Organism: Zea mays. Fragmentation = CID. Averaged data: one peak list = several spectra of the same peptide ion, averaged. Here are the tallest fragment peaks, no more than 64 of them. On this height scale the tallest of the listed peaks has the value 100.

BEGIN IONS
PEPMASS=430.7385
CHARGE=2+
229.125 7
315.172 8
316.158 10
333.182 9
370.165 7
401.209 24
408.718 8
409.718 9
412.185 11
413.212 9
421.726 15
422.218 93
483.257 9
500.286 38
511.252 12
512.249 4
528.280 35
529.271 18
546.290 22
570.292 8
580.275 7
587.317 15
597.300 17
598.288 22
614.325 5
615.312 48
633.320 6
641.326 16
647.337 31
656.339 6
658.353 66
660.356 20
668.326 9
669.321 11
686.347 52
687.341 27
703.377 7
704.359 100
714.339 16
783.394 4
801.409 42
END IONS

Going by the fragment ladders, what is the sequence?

The precursor, m/z 430.7385 with charge state 2+, has neutral mass 859.462 Da.

y series, read from the C-terminus, starting from water plus a proton (19.018):
y 333.182: +314.164 = a mass that would fit K + W
y 546.290: +213.108 = a mass that would fit G + R, or N + V
y 647.337: +101.047 = T
y 704.359: +57.022 = G
From the last y ion to the intact peptide (MH+): 156.11 = R

b-ion series, N-terminus onward, starting at 1.007 (a proton):
b 315.172: +314.165 = a mass that would fit K + W
b 528.280: +213.108 = a mass that would fit G + R, or N + V
b 615.312: +87.032 = S
b 686.347: +71.035 = A
From the end of the b ladder to the whole peptide (MH+, less water): 156.11 = R

These singly charged ions give only part of the sequence: RGT<gap 213.108>SAR.

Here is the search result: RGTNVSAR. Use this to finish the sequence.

213.108 Da is NV, whose residues add up to 213.111.
Total: 859.462 Da calculated, 859.462 Da from the precursor.

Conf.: high, 99%
Explained peaks: y2-17 (229.125) | b3 (315.172) | y3-17 (316.158) | y3 (333.182) | b4-17 (412.185) | prec-18(2+) (421.726) | prec-17(2+) (422.218) | a5 (500.286) | b5-17 (511.252) | b5-17 M+1 (512.249) | b5 (528.280) | y5 (546.290) | a6 (587.317) | b6-18 (597.300) | b6-17 (598.288) | b6 (615.312) | y6 (647.337) | a7 (658.353) | b7-17 (669.321) | b7 (686.347) | b7 M+1 (687.341) | y7 (704.359)